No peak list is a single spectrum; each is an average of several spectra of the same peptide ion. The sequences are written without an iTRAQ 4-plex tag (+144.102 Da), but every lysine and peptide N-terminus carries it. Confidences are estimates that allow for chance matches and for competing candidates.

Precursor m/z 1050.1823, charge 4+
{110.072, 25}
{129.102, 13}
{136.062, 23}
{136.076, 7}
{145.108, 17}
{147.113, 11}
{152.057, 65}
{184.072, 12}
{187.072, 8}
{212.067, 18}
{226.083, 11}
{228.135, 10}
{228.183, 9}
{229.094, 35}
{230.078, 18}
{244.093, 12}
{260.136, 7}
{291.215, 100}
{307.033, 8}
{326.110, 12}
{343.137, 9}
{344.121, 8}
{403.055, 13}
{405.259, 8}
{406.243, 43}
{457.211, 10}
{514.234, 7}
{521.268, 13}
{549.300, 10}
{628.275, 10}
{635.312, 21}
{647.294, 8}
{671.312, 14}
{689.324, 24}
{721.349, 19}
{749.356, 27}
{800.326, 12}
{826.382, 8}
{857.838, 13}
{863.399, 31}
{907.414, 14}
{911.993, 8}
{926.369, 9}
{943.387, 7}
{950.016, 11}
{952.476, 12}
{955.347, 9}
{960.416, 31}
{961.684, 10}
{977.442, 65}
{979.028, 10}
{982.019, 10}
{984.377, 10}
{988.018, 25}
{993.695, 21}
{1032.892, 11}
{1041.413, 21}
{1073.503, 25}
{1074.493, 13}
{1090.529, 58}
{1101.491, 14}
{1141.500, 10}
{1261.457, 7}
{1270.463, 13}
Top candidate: DNDISHSNNNNDDDHDDNNNDNNNNIINNNNDDK
Assignment confidence: 99%
Modifications: only the fixed ones
Calculated monoisotopic mass: 4196.7000 Da
Ions assigned: H immonium (110.072) | cleaved tag (145.108) | int. NI (228.135) | int. NN (229.094) | int. ND (230.078) | b1 (260.136) | y1 (291.215) | int. NNN (343.137) | int. NND (344.121) | y2 (406.243) | b7^2+ (457.211) | b8^2+ (514.234) | y3 (521.268) | b10^2+ (628.275) | y4 (635.312) | b5-H2O (671.312) | b5 (689.324) | y5 (749.356) | b13^2+ (800.326) | b6 (826.382) | b14^2+ (857.838) | y6 (863.399) | b15^2+ (926.369) | y7-NH3 (960.416) | y7 (977.442) | y8-NH3 (1073.503) | y8-NH3 iso1 (1074.493) | y8 (1090.529) | b9 (1141.500) | b21-NH3^2+ (1261.457)

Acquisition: The sample derives from Plasmodium falciparum. Fragmentation: HCD.